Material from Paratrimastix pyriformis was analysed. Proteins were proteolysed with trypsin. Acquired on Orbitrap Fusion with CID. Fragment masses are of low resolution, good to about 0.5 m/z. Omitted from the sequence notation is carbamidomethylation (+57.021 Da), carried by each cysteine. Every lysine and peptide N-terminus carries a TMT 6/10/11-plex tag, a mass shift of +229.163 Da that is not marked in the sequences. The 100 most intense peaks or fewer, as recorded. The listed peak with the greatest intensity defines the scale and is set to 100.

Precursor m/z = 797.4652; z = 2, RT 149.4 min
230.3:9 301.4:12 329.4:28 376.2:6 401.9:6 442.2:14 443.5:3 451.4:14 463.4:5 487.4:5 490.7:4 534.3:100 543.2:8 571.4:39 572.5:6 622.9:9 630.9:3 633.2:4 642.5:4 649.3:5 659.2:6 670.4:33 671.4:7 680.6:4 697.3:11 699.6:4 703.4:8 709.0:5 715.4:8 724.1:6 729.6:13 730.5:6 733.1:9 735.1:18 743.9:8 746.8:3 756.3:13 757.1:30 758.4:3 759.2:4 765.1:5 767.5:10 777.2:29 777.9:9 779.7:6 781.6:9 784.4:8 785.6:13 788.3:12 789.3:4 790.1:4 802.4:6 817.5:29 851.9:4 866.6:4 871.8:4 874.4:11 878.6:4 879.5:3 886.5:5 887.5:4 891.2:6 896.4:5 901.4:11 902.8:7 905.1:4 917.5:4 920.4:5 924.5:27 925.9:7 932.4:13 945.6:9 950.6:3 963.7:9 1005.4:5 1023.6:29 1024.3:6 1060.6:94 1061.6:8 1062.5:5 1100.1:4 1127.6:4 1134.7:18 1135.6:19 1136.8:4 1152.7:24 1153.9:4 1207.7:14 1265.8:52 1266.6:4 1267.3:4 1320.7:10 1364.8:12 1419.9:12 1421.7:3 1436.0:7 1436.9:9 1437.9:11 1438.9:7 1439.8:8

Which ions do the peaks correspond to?
534.3: y4
649.3: y5
924.5: y8
1023.6: y9
1152.7: y10
1265.8: y11
442.2: b2
571.4: b3
670.4: b4
817.5: b5
874.4: b6
945.6: b7
1060.6: b8
1207.7: b9
1320.7: b10
1419.9: b11
703.4: y6-NH3
1135.6: y10-NH3
301.4: a1
642.5: a4
788.3: prec-H2O^2
572.5: b3 13C
671.4: b4 13C
1061.6: b8 13C
1136.8: y10-NH3 13C
1153.9: y10 13C

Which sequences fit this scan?
VIEVFGADFIVR
Confidence: near certain

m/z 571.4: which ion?
The identity of the m/z 571.4 peak is b3: the first 3 residues (VIE), charge 1+.

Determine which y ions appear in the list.
y4, y5, y8, y9, y10 and y11.

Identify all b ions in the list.
b2, b3, b4, b5, b6, b7, b8, b9, b10 and b11.